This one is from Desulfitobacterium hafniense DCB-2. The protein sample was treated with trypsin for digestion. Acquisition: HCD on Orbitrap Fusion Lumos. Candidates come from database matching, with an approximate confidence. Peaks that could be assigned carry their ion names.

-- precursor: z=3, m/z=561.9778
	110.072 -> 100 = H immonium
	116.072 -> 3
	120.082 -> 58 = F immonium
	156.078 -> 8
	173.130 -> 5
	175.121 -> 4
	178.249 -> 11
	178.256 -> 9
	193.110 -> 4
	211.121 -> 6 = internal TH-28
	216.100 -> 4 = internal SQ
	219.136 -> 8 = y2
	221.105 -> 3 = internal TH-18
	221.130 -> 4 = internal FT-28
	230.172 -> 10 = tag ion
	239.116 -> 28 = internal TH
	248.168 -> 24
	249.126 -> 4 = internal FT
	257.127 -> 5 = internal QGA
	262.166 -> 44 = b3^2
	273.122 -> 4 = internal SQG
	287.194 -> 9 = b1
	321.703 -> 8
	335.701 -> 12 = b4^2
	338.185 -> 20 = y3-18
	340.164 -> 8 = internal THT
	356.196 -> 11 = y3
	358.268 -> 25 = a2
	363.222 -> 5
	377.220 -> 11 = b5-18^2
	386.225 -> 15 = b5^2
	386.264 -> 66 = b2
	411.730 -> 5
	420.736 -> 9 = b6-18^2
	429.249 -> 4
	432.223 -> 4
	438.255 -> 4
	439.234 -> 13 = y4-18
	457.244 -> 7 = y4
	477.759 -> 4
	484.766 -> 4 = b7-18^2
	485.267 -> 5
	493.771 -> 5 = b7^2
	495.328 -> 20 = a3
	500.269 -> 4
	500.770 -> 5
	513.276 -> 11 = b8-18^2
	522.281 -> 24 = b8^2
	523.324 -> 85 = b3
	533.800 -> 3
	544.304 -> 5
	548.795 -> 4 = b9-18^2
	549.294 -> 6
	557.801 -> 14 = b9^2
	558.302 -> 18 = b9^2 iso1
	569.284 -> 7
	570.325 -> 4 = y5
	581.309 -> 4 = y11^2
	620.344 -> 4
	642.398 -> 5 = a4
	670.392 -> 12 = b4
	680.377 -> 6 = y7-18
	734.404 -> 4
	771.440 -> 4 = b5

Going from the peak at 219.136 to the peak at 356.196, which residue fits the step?
The gap is 137.060, which matches histidine (H), residue mass 137.059.

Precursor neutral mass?
Subtract 1.00728 from the m/z and multiply the result by 3: 1682.912 Da.

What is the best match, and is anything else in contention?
{"[TMT6plex]-GVHFTSQGALTHTV": 0.99}

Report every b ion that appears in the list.
b1, b2, b3, b4, b5, b7, b8 and b9.

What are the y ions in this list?
y2, y3, y4, y5 and y11.